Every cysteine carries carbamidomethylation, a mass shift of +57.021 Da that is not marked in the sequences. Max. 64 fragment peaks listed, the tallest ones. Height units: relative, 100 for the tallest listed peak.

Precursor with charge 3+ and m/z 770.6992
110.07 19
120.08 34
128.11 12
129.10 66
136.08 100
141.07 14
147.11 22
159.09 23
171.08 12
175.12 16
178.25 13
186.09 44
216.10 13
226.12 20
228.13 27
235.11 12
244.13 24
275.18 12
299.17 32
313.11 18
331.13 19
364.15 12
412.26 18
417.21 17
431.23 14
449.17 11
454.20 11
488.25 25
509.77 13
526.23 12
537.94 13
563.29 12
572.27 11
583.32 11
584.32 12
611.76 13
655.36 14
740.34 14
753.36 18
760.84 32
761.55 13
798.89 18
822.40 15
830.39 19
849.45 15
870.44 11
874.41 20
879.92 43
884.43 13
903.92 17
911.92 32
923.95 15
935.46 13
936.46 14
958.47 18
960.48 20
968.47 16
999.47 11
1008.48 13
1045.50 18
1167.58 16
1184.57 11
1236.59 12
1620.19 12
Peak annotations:
120.08 Imm-F
136.08 Imm-Y
175.12 y1
364.15 int YAE
488.25 b4
563.29 y5-CH4SO
830.39 y14(2+)
879.92 y15-CH4SO(2+)
884.43 y7
911.92 y15(2+)
923.95 b15(2+)
935.46 y8-CH4SO
936.46 y16-CH4SO(2+)
968.47 y16(2+)
999.47 y8
Top hit: MN(+0.98)KIYAEFEALDKEYAAM(+15.99)R (prob. 70%)

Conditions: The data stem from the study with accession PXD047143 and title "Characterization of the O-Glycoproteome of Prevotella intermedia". Species sampled: Prevotella intermedia ATCC 25611 = DSM 20706. Experimental condition: strain: ATCC 25611. The digestion used trypsin. Run on Orbitrap Fusion Lumos.